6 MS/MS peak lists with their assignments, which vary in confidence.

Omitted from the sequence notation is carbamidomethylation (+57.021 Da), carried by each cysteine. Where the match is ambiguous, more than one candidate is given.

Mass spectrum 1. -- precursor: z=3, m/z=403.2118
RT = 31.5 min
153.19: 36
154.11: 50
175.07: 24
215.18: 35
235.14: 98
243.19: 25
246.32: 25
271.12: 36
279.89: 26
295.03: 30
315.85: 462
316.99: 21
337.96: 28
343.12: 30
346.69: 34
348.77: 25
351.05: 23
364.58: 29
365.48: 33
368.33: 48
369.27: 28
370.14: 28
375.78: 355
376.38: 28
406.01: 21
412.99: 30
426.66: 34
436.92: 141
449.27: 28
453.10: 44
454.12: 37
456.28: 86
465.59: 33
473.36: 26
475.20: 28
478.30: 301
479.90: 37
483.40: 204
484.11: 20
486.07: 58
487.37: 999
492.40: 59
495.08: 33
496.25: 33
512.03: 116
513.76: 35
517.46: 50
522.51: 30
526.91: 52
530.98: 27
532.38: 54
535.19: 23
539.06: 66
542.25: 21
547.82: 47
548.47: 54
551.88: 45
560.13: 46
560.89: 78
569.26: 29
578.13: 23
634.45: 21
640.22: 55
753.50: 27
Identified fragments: nothing assigned
Leading candidate: no peptide assigned

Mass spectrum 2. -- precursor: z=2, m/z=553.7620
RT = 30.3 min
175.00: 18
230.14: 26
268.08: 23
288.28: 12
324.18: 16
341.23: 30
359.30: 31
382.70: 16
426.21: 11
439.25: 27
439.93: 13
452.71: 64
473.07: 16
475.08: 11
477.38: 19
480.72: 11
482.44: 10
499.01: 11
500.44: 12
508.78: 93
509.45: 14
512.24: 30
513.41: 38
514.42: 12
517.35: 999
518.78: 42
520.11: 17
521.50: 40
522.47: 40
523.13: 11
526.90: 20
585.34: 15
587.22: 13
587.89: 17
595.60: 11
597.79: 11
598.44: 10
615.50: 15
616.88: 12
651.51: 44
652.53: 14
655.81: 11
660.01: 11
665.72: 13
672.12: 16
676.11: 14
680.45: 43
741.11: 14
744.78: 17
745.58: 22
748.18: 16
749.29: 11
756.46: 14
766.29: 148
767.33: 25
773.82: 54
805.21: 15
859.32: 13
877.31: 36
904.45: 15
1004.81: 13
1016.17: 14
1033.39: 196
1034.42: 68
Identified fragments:
y7 877.31
y7²⁺ 439.25
b3 230.14
Leading candidate: AASEEMEALR [45%]

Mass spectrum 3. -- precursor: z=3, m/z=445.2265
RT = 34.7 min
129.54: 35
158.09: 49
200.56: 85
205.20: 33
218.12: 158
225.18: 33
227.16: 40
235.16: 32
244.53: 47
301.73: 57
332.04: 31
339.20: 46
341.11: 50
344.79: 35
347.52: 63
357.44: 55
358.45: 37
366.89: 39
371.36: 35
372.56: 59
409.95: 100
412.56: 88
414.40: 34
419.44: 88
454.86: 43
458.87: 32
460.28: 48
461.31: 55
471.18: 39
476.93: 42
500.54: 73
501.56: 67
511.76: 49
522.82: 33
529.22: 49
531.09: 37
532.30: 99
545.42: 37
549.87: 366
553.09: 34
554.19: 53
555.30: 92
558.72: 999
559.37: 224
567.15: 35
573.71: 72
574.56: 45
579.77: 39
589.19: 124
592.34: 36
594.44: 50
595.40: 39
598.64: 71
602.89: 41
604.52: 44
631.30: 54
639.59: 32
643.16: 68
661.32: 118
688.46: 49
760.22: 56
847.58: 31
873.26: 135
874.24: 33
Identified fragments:
y2 218.12
y4 461.31
y9²⁺ 555.30
b2 225.18
b4 532.30
b5 661.32
b6 760.22
b7 873.26
b9²⁺ 558.72
b9-H2O²⁺ 549.87
b7 M+1 874.24
Leading candidate: HSFCEVLKDAK [98%]
Elemental formula: C58H92N16O18S; Calculated mass: 1332.6496 Da; Bond coverage: 6 of 10; Stretches of unproven order: H1-S2, F3-C4, K8-D9, A10-K11

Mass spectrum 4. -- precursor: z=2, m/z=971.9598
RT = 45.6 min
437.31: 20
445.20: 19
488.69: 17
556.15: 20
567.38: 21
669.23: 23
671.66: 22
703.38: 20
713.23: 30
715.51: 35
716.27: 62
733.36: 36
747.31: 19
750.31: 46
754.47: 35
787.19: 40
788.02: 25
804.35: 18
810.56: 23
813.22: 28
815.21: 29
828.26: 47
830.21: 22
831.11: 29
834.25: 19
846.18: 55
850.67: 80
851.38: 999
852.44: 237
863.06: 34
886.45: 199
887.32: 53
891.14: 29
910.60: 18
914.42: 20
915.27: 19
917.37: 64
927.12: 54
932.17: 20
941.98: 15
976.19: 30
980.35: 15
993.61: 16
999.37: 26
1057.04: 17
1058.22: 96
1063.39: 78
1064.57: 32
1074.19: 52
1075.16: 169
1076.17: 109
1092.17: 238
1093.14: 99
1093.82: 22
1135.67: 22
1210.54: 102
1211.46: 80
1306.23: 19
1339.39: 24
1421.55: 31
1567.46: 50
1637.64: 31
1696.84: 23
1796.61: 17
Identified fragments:
y6 754.47
y7 851.38
y9 1063.39
y10 1210.54
b6 733.36
b9 1092.17
b6-NH3 716.27
y7 M+1 852.44
b9 M+1 1093.14
y10 M+1 1211.46
Leading candidate: LMMNNEFIVPM[+15.9949]TEETK [99%]
Elemental formula: C83H135N19O28S3; Calculated mass: 1941.8886 Da; Bond coverage: 4 of 15; Stretches of unproven order: L1-E6, I8-V9, M11-K16

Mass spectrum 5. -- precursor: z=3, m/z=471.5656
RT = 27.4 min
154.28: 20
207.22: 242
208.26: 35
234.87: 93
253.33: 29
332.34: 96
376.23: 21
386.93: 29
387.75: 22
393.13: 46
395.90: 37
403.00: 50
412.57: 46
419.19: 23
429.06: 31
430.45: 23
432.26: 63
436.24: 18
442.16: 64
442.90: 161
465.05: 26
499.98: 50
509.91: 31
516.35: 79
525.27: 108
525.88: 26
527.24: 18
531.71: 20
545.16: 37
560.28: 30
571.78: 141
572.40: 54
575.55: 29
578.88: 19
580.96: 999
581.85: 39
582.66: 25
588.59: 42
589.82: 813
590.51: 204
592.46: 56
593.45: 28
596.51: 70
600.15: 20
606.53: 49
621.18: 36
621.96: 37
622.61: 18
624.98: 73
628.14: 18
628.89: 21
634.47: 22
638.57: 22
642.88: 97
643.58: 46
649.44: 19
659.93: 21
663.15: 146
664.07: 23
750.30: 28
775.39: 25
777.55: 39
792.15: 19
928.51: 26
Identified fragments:
y3 403.00
y5²⁺ 332.34
y6 792.15
y8²⁺ 525.27
y9²⁺ 589.82
b2 234.87
b5 621.18
b6 750.30
y9-H2O²⁺ or y9-NH3²⁺ 580.96
y5 or y10²⁺ 663.15
Leading candidate: SFEEKEMEKQK [35%]

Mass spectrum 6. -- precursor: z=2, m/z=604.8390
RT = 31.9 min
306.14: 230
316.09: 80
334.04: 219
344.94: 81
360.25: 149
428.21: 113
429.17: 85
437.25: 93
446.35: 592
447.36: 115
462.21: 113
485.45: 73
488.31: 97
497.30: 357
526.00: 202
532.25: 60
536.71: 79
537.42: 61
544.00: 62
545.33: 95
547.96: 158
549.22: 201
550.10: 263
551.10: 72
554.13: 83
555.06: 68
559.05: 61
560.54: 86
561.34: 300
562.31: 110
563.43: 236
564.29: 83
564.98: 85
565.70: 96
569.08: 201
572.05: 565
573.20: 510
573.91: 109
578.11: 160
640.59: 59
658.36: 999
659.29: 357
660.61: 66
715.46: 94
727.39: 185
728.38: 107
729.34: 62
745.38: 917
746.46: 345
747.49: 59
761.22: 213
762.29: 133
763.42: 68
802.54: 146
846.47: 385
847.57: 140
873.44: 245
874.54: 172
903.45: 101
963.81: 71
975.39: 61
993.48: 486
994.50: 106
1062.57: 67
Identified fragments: nothing assigned
Leading candidate: unknown

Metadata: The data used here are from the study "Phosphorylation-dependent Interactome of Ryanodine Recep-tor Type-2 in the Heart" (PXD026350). The sample was sourced from Mus musculus. Sample details: material: heart ventricle lysate. The proteins had been digested by trypsin. Instrument: LTQ Orbitrap Discovery; fragmentation: CID. The fragment scans are low resolution (about ±0.5 m/z).